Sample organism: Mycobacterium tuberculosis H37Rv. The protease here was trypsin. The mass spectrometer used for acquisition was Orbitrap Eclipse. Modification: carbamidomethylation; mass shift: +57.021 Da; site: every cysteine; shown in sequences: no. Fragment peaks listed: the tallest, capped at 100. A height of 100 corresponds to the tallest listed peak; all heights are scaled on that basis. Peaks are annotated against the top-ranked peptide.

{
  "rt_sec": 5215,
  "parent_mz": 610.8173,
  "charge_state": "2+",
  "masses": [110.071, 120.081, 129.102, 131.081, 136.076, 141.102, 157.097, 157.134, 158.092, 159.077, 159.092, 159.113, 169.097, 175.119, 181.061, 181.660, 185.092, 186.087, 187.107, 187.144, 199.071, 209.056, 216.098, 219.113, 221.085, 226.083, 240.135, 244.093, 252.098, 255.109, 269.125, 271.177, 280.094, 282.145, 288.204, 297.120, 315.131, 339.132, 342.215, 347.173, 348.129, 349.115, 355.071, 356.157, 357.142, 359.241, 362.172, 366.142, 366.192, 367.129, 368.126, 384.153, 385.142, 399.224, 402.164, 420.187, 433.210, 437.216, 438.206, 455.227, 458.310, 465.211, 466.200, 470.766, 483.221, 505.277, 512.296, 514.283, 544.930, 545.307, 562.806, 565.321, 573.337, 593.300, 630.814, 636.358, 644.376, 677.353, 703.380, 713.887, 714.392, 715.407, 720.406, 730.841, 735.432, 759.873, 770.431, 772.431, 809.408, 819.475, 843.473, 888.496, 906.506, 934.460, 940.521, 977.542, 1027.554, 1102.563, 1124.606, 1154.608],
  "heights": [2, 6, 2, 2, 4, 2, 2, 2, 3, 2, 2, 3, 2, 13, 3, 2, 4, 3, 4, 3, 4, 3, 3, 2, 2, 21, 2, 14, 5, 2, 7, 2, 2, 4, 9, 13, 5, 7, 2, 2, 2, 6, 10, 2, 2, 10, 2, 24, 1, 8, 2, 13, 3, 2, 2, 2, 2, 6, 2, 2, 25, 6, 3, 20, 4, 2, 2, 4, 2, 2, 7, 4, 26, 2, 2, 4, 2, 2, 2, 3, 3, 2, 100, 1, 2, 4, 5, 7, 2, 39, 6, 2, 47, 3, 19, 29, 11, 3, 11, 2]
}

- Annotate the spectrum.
  y1 +R	175.12
y2 +L	288.20
y3 +A	359.24
y4 +V	458.31
y5 +D	573.34
y6 +F	720.41
y7 +V	819.48
y8 +S	906.51
y9 +A	977.54
b2 +EN	244.09
b3 +A	315.13
b4 +S	402.16
y1-NH3	158.09
y2-NH3	271.18
y3-NH3	342.22
y6-NH3	703.38
y8-H2O	888.50
b2-H2O	226.08
b3-H2O	297.12
b4-H2O	384.15
b5-H2O	483.22
a2	216.10
int. AS-CO	131.08
int. AS	159.08
int. SV-CO	159.11
int. SV-H2O	169.10
int. NA	186.09
int. SV	187.11
int. VFD	362.17
int. DVAL	399.22
int. FDVA	433.21
Imm-F	120.08

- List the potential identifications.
  ENASVFDVALR
P(correct): 99%
Alternative assignments: n/a